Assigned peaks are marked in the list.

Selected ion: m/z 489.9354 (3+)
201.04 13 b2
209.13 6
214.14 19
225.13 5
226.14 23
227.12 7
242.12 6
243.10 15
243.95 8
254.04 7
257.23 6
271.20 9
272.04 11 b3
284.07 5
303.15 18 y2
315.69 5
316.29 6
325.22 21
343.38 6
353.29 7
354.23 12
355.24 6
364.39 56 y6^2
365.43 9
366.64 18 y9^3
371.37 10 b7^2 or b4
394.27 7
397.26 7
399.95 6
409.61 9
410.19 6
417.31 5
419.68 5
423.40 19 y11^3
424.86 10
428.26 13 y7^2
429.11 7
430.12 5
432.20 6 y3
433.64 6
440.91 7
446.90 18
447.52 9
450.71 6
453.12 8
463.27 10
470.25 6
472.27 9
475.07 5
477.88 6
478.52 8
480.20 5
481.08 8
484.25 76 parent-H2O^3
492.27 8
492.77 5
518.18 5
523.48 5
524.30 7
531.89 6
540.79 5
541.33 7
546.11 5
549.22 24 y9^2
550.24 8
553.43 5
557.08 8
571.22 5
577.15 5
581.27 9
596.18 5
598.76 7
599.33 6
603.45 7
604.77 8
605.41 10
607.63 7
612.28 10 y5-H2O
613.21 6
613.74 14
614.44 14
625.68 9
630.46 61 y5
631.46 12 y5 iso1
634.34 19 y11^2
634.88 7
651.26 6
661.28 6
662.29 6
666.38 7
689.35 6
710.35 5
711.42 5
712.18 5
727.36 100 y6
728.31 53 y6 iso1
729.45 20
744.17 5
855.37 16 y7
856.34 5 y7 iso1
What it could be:
  EAAVNKKPPTEQR - very high, 99%
Theoretical neutral mass: 1466.7841 Da
Mass error: +0.2 ppm
Intensity explained: 46%
Bond coverage: 8 of 12
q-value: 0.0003
Observed mass: 1466.784 Da
Stretches of unproven order: E1-A2, N5-K6, P9-T10, Q12-R13

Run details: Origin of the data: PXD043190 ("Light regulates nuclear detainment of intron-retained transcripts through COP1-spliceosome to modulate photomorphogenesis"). The origin of the sample is Arabidopsis thaliana. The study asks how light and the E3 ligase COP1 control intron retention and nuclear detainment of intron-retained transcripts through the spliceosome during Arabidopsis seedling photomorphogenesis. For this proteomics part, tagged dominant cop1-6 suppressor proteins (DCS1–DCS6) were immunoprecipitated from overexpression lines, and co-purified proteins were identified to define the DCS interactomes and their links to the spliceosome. Conditions of this sample: genotype: DCS5 overexpression (YFP tag); treatment: immunoprecipitation bait DCS5 (YFP tag). The protease here was trypsin. The fragmentation method was HCD, and the measurements were made on Orbitrap Fusion. Fragment m/z values are accurate only to about 0.5.